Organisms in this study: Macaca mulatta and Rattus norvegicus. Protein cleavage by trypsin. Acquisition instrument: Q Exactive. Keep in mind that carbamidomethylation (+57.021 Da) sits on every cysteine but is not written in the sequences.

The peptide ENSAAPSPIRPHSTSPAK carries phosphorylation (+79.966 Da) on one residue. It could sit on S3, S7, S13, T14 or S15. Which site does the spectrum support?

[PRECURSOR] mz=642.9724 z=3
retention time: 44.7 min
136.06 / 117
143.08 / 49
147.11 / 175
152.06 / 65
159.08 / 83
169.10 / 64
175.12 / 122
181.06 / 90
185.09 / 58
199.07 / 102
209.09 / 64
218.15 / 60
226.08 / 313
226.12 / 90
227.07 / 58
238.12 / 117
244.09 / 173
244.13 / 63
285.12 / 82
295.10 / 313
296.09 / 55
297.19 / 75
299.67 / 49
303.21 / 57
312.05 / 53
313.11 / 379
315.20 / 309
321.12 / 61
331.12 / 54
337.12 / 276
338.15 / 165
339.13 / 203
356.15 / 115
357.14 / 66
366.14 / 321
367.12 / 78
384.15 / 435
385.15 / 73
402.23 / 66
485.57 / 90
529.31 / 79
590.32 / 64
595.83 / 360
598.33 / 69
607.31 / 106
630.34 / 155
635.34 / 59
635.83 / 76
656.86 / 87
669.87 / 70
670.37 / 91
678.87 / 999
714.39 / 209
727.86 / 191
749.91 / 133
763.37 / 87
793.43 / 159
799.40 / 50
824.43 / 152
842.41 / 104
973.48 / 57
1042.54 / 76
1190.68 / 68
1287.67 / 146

When tested against b3 at 331.12, y13^2 at 727.86 and y14^2 at 763.37, the placement at S7 holds and the placement at S3 does not. When tested against y11^2 at 595.83, y8 at 824.43 and y11 at 1190.68, the placement at S7 holds and the placement at S13 does not. Checked against y11^2 at 595.83, y8 at 824.43 and y11 at 1190.68: S7 fits, no fit for T14. The modification resides on S7; written in full, ENSAAPS[Phospho]PIRPHSTSPAK.

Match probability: 0.99
Marked peaks: 143.08 internal AA; 147.11 y1; 159.08 internal SA; 169.10 internal AP; 185.09 internal SP; 218.15 y2; 226.08 b2-18; 227.07 b2-17; 244.09 b2; 297.19 y3-18; 313.11 b3-18; 315.20 y3; 331.12 b3; 384.15 b4-18; 402.23 y4; 590.32 y6; 595.83 y11^2; 630.34 y12-98^2; 678.87 y13-98^2; 714.39 y14-98^2; 727.86 y13^2; 749.91 y15-98^2; 763.37 y14^2; 793.43 y16-98^2; 824.43 y8; 842.41 y16^2; 1190.68 y11